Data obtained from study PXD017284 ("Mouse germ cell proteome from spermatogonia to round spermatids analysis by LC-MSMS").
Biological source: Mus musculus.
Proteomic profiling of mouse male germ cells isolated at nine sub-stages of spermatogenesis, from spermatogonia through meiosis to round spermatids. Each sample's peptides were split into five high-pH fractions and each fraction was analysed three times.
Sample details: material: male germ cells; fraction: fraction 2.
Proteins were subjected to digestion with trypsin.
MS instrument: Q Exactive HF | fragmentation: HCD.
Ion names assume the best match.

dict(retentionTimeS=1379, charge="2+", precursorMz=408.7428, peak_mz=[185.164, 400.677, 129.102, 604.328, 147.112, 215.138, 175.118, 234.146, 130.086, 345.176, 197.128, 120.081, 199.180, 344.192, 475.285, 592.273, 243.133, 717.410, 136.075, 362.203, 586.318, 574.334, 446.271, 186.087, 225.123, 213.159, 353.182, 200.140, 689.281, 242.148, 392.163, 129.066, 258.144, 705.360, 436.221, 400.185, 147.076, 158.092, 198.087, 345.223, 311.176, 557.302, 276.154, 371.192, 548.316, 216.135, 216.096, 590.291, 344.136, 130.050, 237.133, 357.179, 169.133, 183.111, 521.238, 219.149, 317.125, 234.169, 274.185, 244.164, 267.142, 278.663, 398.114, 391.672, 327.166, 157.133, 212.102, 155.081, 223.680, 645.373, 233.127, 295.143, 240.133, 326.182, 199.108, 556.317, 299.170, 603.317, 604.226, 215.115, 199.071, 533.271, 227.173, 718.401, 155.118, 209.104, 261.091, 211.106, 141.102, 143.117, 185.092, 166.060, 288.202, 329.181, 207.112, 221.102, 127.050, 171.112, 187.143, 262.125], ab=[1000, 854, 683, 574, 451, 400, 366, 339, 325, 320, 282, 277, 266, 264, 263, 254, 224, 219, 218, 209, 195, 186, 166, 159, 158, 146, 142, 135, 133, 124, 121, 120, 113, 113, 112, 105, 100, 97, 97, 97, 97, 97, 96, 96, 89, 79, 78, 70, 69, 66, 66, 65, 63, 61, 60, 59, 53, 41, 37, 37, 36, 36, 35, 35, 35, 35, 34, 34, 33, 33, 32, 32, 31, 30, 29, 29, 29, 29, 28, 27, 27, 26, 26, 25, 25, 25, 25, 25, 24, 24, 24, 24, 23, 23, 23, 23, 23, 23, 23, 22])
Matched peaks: 129.102 y1-H2O; 130.086 y1-NH3; 147.112 y1; 185.164 a2; 213.159 b2; 216.135 y2-H2O; 234.146 y2; 329.181 internal-IQS; 344.192 y3-H2O; 345.176 y3-NH3; 353.182 internal-EIQ-H2O; 362.203 y3; 371.192 internal-EIQ; 475.285 y4; 586.318 y5-H2O; 604.328 y5; 717.410 y6
Possible sequences:
1) VIEIQSK 99%
Explained intensity: 41% | Bonds covered: 6 of 6 | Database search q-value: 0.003 | Observed mass: 815.471 Da